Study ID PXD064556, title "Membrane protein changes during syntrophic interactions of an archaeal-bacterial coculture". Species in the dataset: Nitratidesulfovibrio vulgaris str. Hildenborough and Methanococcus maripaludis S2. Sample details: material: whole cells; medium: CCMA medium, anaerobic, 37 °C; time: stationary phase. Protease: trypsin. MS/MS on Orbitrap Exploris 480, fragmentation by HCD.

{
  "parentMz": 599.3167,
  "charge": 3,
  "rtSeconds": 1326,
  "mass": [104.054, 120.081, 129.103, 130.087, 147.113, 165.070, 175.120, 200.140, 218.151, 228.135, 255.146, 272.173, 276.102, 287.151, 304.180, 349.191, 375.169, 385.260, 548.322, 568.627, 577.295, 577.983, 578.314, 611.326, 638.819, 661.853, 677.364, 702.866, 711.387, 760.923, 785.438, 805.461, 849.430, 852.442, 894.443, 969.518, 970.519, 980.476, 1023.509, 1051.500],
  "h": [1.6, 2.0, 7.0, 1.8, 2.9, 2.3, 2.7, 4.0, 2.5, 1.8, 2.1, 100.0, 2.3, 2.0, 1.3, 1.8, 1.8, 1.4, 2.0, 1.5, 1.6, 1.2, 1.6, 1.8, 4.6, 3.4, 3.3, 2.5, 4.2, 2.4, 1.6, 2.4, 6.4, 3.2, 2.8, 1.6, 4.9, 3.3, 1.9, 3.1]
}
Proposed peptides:
- M(+15.99)QVVTSTDIKEYPLR	probable
Cleavages seen: 9 of 14; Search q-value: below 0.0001; Organism: Nitratidesulfovibrio vulgaris
Peak annotations: 175.120: y1, 385.260: y3, 548.322: y4, 677.364: y5, 805.461: y6, 611.326: y10^2+, 661.853: y11^2+, 711.387: y12^2+, 760.923: y13^2+, 276.102: b2, 375.169: b3, 577.983: precursor-CH4SO^3+, 104.054: immonium M, 578.314: precursor-CH4SO^3+ 13C